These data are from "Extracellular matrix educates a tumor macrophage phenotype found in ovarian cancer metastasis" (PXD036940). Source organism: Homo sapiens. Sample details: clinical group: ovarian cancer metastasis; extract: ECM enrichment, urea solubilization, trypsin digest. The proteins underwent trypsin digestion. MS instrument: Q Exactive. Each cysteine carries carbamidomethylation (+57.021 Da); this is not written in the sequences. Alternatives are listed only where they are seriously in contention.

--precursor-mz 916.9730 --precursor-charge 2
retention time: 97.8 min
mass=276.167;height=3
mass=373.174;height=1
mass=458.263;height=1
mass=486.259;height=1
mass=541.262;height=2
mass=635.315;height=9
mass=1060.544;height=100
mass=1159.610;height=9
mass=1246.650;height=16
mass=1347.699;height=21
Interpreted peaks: 276.167 y2; 635.315 y5; 1060.544 y9; 1159.610 y10; 1246.650 y11; 1347.699 y12; 373.174 b4; 486.259 b5; 458.263 a5
Proposed sequence: SDLGLTSVPTNIPFDTR (prob. 0.90)
PTMs: none
Chemical formula: C80H129N21O28
Calculated mass: 1831.9316 Da
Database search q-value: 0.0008
Source protein: Asporin (ASPN, Q9BXN1)
Protein positions: 89-105
Specificity: one end was not made by the enzyme
Order not shown by the fragments: S1-G4, P9-I12, P13-D15, T16-R17